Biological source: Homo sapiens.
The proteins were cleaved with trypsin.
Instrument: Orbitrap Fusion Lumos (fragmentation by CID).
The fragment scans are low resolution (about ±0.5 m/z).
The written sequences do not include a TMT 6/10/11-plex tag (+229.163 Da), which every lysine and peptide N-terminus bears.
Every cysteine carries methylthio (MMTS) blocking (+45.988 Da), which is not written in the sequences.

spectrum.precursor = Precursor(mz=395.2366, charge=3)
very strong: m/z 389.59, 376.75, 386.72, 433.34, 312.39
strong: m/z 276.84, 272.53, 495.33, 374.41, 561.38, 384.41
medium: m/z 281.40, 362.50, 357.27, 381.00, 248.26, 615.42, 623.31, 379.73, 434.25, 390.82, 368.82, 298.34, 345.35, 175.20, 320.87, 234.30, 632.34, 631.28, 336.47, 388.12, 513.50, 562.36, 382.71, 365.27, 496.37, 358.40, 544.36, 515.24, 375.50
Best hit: QHGAQGK (0.99)
Modified residues: only the fixed ones | Formula: C45[13C]8H88N14[15N]2O14 | Calculated monoisotopic mass: 1182.6875 Da | Explained intensity: 49% | Bond coverage: 4 of 6 | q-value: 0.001 | From protein: Endoplasmic reticulum metallopeptidase 1 (ERMP1, Q7Z2K6) | Location: 573-579 | Observed mass: 1182.688 Da | Residues whose order the peaks leave open: Q1-H2, G6-K7
Labelled peaks: y_2 (433.34); y_3 (561.38); y_3++ (281.40); y_4 (632.34); y_5++ (345.35); b_2 (495.33); b_2++ (248.26); b_3++ (276.84); b_4 (623.31); b_4++ (312.39); y_3-NH3 (544.36); y_4-NH3 (615.42); p-H2O+++ (389.59); y_2 isotope (434.25); b_2 isotope (496.37); y_3 isotope (562.36)